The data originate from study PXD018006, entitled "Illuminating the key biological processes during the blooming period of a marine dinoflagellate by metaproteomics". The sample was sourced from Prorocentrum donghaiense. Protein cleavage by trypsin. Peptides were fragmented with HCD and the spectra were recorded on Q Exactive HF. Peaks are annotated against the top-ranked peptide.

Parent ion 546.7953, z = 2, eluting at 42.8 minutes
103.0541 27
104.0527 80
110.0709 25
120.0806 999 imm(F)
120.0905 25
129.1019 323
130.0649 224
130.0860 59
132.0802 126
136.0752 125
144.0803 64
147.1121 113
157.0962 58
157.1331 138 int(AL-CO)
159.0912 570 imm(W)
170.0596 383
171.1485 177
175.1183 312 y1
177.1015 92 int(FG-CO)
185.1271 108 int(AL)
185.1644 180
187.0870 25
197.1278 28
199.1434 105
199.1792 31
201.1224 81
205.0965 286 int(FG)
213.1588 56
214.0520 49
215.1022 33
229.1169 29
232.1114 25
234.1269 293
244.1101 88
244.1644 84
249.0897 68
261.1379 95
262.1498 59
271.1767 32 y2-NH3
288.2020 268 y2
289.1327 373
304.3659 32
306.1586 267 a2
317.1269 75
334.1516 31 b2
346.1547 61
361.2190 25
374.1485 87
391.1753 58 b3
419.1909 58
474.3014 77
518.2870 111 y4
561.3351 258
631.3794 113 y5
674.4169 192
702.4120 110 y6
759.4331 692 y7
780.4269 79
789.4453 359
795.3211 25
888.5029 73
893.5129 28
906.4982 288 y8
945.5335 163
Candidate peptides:
  WFGALTEIR [0.99]
Molecular formula: C52H77N13O13 | Theoretical neutral mass: 1091.5764 Da | Mass error: -0.3 ppm | Intensity explained: 47% | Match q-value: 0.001 | Protein match: phosphatidylserine decarboxylase (PCOR1329_LOCUS33763, A0ABN9SYD7) | Position in protein: 82-90